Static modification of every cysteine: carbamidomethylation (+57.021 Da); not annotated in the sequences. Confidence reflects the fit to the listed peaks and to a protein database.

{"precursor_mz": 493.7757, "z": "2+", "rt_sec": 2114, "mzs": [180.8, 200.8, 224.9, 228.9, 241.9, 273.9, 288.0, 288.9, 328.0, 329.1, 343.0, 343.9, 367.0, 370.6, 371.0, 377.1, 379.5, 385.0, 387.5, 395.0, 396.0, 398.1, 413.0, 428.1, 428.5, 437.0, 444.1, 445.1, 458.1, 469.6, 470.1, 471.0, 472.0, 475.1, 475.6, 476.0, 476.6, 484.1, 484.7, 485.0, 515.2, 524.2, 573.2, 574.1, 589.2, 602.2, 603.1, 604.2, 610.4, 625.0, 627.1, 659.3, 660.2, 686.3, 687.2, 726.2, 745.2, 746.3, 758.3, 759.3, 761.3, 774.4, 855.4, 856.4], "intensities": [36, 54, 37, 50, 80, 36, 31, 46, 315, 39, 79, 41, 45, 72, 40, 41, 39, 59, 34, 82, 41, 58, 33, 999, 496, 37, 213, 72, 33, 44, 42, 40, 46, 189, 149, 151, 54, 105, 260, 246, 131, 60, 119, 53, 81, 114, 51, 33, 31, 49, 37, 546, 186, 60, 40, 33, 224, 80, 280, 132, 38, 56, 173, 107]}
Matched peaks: {"328.0": "b3+", "367.0": "b4-H2O+", "385.0": "b4+", "428.1": "y9++", "444.1": "a5+", "484.7": "precursor-H2O++", "515.2": "y5+", "602.2": "y6+", "603.1": "y6+ iso1", "659.3": "y7+", "660.2": "y7+ iso1", "758.3": "y8+", "759.3": "y8+ iso1", "855.4": "y9+", "856.4": "y9+ iso1"}
Leading candidate: MPVGSGALVR
Certainty: 0.99
Other contenders: none
PTMs: none | Formula: C42H75N13O12S | Bonds covered: 5 of 9 | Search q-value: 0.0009 | Precursor neutral mass: 985.537 Da | Order not fixed by the main ion series: G6-R10

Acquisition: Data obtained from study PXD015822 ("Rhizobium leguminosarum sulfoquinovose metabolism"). Material from Rhizobium cf. leguminosarum was analysed. Recorded for this sample: material: whole cell lysate; treatment: sulfoquinovose. Digest: trypsin. MS2 spectra: CID, acquired on LTQ Orbitrap Elite. Expect fragment mass errors of up to 0.5 m/z.